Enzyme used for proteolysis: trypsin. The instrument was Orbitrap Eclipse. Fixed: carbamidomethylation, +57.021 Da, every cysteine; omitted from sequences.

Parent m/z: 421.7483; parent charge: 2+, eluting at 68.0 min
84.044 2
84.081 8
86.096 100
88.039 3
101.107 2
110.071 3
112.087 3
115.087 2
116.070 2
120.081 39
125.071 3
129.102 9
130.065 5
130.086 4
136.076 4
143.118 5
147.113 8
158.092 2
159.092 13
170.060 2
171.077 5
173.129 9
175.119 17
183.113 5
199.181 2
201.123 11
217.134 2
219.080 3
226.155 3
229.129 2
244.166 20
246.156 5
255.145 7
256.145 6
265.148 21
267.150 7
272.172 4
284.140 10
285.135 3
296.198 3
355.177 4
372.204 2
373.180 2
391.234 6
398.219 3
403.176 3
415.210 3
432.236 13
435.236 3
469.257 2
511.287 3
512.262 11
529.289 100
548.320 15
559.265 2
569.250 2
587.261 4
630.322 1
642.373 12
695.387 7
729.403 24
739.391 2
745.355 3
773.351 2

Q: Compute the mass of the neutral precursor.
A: From (m/z − 1.00728) × 2 we get 841.482 Da.

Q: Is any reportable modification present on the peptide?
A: No.

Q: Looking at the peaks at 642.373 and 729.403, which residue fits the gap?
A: The distance between the peaks is 87.030, which fits the residue mass of serine (S), 87.032.

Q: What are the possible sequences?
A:
1) LSIPWAR, probability 99%

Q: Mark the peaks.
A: 86.096: Imm-L/I, 112.087: Imm-R-NH3, 158.092: y1-NH3, 159.092: Imm-W, 173.129: a2, 175.119: y1, 183.113: b2-H2O, 201.123: b2, 229.129: y2-NH3, 246.156: y2, 256.145: internal PW-CO, 265.148: y4^2, 284.140: internal PW, 296.198: b3-H2O, 355.177: internal PWA, 415.210: y3-NH3, 432.236: y3, 512.262: y4-NH3, 529.289: y4, 642.373: y5, 729.403: y6